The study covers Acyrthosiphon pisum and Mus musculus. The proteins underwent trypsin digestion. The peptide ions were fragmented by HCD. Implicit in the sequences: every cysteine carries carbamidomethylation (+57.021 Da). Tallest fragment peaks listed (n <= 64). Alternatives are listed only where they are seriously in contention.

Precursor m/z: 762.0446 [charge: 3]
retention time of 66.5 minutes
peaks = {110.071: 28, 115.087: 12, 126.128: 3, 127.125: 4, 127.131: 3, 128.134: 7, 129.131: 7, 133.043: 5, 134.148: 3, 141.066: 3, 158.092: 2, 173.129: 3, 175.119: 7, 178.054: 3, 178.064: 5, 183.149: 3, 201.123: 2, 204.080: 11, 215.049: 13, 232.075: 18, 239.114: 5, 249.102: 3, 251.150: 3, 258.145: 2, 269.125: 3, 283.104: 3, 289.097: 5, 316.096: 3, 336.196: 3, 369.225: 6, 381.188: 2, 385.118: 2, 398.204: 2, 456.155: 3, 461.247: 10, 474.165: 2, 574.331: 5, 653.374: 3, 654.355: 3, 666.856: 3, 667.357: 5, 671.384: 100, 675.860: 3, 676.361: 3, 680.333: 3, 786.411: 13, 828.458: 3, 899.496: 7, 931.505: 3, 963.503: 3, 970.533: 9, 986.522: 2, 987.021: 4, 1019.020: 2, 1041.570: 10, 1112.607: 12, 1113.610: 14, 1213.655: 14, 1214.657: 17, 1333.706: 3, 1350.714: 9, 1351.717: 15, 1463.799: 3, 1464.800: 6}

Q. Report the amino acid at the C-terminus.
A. Arginine, symbol R.

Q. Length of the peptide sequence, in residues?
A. A total of 23 residues.

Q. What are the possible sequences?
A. ACQGM[Oxidation]SAVIHTAAAIDPLGAASR 99%

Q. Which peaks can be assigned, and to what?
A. 110.071 [immonium H] | 133.043 [immonium C(cam)] | 158.092 [y1-NH3] | 175.119 [y1] | 204.080 [a2] | 232.075 [b2] | 239.114 [internal-HT] | 251.150 [internal-IH] | 258.145 [internal-SAV] | 289.097 [internal-CQ] | 336.196 [y7^2] | 381.188 [internal-HTAA] | 461.247 [y5] | 574.331 [y6] | 653.374 [y7-H2O] | 654.355 [y7-NH3] | 666.856 [y14-H2O^2] | 671.384 [y7] | 675.860 [y14^2] | 676.361 [y14^2 iso1] | 786.411 [y8] | 899.496 [y9] | 970.533 [y10] | 1041.570 [y11] | 1112.607 [y12] | 1113.610 [y12 iso1] | 1213.655 [y13] | 1214.657 [y13 iso1] | 1350.714 [y14] | 1463.799 [y15] | 1464.800 [y15 iso1]

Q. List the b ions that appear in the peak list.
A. b2.

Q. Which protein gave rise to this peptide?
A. NADPH-dependent 3-keto-steroid reductase Hsd3b4 (Hsd3b4, Q61767, Mus musculus), residues 72 to 94; it is shared, with other genes numbering 2.